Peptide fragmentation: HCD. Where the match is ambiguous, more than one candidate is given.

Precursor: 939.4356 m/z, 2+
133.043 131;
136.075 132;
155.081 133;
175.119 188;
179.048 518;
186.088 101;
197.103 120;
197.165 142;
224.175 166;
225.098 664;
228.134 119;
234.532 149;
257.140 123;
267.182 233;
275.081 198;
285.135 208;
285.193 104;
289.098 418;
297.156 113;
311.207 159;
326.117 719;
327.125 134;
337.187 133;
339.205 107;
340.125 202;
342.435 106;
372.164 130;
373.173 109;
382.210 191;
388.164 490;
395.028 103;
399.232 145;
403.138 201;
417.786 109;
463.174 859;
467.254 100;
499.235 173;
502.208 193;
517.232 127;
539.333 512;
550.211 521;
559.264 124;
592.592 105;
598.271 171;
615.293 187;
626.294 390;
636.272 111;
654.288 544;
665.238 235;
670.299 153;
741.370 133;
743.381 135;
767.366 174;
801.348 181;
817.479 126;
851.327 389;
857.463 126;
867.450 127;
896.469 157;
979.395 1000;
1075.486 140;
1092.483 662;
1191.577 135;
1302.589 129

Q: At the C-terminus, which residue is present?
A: Cysteine, written C.

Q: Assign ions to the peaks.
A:
* 133.043 = imm(C(cam))
* 179.048 = y1
* 267.182 = b2-H2O
* 285.193 = b2
* 326.117 = y2
* 340.125 = DSH internal
* 372.164 = SHF internal
* 373.173 = ASVD internal
* 382.210 = b3-NH3
* 388.164 = LNC(+57.02) internal
* 399.232 = b3
* 403.138 = NC(+57.02)Q internal
* 463.174 = y3
* 502.208 = NC(+57.02)QV internal
* 550.211 = y4
* 559.264 = b4
* 665.238 = y5
* 670.299 = b5-NH3
* 851.327 = y7
* 979.395 = y9
* 1092.483 = y10
* 1302.589 = y12-NH3

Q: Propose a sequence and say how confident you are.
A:
1) (+43.01)-KLNC(+57.02)QVIGASVDSHFC(+57.02) (secure)

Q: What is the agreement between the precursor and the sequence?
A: theoretical_mz=939.4353; error=+0.3 ppm.

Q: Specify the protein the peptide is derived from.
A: Peroxiredoxin-1 (PRDX1, Q06830), residues 68 to 83.